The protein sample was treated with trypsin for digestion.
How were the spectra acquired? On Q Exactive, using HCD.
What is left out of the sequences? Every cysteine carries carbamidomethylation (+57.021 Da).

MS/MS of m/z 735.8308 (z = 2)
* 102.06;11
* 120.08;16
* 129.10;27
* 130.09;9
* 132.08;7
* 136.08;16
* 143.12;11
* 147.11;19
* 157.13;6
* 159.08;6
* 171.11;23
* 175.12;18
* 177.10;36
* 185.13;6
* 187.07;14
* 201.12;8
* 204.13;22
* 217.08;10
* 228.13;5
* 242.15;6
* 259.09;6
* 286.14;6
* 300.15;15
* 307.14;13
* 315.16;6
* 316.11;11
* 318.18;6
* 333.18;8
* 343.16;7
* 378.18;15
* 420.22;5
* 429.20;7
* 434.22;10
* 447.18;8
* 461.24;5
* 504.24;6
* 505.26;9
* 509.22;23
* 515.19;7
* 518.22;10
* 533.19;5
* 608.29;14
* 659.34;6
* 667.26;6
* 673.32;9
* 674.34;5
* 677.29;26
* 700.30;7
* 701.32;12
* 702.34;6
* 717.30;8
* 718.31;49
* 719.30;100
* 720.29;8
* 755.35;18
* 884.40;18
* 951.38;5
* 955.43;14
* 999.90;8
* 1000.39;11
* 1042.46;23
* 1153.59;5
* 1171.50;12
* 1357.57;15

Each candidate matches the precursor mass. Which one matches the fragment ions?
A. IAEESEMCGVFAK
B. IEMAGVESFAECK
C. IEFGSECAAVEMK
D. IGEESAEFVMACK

D; IGEESAEFVMACK.

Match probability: 99%
What each peak is:
| m/z | ion |
|---|---|
| 129.10 | y1-H2O |
| 509.22 | y4 |
| 1042.46 | y9 |
| 171.11 | b2 |
| 147.11 | y1 |
| 884.40 | y7 |
| 755.35 | y6 |
| 120.08 | Imm-F |
| 378.18 | y3 |
| 1357.57 | y12 |
| 300.15 | b3 |
| 955.43 | y8 |
| 608.29 | y5 |
| 307.14 | y2 |
| 1171.50 | y10 |
| 316.11 | int. GEE |
| 102.06 | Imm-E |
| 143.12 | a2 |
| 130.09 | y1-NH3 |
| 429.20 | b4 |